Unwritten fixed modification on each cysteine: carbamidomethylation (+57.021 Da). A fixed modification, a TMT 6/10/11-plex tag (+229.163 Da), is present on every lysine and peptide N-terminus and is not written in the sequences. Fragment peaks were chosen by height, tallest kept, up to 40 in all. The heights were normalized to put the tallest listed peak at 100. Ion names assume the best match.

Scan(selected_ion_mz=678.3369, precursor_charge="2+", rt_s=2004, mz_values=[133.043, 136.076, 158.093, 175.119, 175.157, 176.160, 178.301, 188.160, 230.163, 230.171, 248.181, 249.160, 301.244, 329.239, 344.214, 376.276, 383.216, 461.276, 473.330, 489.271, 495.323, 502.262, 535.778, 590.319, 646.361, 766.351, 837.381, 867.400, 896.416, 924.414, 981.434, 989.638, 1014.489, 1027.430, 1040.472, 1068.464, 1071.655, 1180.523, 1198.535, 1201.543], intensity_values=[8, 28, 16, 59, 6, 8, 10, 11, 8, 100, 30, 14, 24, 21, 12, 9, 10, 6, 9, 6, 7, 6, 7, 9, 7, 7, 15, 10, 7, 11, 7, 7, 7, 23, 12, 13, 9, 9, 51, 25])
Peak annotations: imm C(cam) at 133.043, y1-NH3 at 158.093, y1 at 175.119, whole tag at 230.171, a1 at 301.244, b1 at 329.239, a2 at 461.276, b2 at 489.271, y5-NH3 at 502.262, b3 at 590.319, y7 at 766.351, b5 at 837.381, y8 at 867.400, a6 at 896.416, b6 at 924.414, b7 at 981.434, y9 at 1027.430, a8 at 1040.472, b8 at 1068.464
Call: VCTSCSGSLR
P(correct): 99%
Chemical formula: C50[13C]4H95N16[15N]O19S2 | Theoretical neutral mass: 1354.6536 Da | Explained intensity: 56% | Species: Mus musculus | Neutral mass: 1354.659 Da | Peptide ends: one end was not made by the enzyme

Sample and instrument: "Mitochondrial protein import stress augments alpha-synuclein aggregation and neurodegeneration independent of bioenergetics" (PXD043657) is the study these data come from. Taxonomy: Mus musculus. Conditions of this sample: material: spinal cord, Triton X-100 insoluble fraction; extract: 0.5% Triton X-100 insoluble fraction. Enzymatic digestion was performed using trypsin. Instrument of acquisition: Orbitrap Fusion Lumos.